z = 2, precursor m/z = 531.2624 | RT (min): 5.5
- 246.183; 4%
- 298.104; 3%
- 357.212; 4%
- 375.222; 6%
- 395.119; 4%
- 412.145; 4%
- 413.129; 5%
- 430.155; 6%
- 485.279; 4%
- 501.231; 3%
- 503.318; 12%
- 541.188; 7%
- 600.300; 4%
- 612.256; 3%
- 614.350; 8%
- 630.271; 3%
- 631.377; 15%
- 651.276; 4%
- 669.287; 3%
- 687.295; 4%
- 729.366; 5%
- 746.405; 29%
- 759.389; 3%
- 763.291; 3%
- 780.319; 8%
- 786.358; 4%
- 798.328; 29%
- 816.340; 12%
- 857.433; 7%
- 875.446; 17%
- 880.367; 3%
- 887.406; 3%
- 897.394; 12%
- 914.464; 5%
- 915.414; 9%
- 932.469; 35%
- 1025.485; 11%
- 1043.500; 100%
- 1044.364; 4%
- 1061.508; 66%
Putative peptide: EGEDQKEVK (secure, 99%)
Modified residues: none
Elemental formula: C43H72N12O19
Monoisotopic mass: 1060.5037 Da
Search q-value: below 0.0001
Protein's organism: Mus musculus
Ions assigned: y2 at 246.183; b3-H2O at 298.104; y3-H2O at 357.212; y3 at 375.222; b4-H2O at 413.129; int(GEDQ) at 430.155; int(EDQK) at 501.231; y4 at 503.318; b5-H2O at 541.188; y5-NH3 at 614.350; y5 at 631.377; b6-H2O at 669.287; b6 at 687.295; y6 at 746.405; b7-H2O at 798.328; b7 at 816.340; y7-H2O at 857.433; y7 at 875.446; a8 at 887.406; b8-H2O at 897.394; y8-H2O at 914.464; b8 at 915.414; y8 at 932.469; precursor at 1061.508

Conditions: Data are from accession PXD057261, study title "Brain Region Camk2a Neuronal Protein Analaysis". Biological source: Mus musculus. Camk2a+ excitatory neurons in mice were labelled in vivo with a cell-type-specific BONCAT tool (mutant PheRS expressed under Camk2a-Cre), brain regions were dissected, and labelled nascent proteins were enriched and analysed by LC-MS. These runs compare cortex from a BONCAT transgenic mouse with a wild-type background control to identify labelled neuronal proteins. Recorded for this sample: extract: BONCAT-labelled protein enrichment (DBCO beads). Proteolytic enzyme: trypsin. Acquisition instrument: timsTOF Pro.